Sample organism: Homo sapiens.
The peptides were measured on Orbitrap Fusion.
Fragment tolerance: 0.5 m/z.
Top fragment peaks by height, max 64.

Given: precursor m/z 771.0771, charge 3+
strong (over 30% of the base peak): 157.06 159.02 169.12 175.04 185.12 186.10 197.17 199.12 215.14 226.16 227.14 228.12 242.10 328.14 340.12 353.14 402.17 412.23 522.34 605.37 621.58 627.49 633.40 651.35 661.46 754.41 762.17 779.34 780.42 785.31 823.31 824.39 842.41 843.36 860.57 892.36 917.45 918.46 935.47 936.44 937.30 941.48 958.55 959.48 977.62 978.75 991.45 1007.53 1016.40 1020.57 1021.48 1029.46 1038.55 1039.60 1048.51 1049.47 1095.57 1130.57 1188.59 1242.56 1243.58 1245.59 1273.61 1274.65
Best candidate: no peptide assigned